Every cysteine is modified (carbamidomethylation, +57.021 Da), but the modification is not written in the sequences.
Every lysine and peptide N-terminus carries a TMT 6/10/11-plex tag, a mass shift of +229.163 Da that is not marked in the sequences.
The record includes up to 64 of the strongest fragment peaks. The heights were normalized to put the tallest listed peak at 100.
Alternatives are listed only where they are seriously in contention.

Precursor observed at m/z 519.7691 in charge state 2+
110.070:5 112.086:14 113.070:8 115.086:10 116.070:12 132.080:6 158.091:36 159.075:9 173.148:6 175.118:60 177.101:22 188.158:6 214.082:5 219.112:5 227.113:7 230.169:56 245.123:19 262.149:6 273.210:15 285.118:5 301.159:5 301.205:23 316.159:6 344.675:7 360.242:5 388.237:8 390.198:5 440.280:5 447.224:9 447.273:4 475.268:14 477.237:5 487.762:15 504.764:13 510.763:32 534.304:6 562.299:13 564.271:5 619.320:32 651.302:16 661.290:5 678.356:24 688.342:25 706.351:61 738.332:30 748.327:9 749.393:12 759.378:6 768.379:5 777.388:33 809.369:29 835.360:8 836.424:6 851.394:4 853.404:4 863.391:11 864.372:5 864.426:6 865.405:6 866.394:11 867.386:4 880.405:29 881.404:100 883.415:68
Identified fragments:
175.12	y1
262.15	y2
477.24	y5
564.27	y6
651.30	y7
738.33	y8
301.21	b1
388.24	b2
475.27	b3
562.30	b4
619.32	b5
706.35	b6
777.39	b7
864.43	b8
158.09	y1-NH3
245.12	y2-NH3
316.16	y3-NH3
688.34	b6-H2O
759.38	b7-H2O
273.21	a1
360.24	a2
447.27	a3
534.30	a4
678.36	a6
749.39	a7
836.42	a8
510.76	prec-H2O^2
159.08	internal-SA
112.09	R-NH3 immonium
230.17	intact tag
Putative IDs:
1. ASSSGSASR (secure)
Modified residues: only the fixed ones
Elemental formula: C37[13C]4H72N13[15N]O17
Monoisotopic mass: 1037.5304 Da
Mass error: -6.5 ppm
Cleavages seen: 8 of 8
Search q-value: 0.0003
Neutral mass: 1037.524 Da

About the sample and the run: Peptides were generated by digestion with trypsin. Method used for fragmentation: HCD.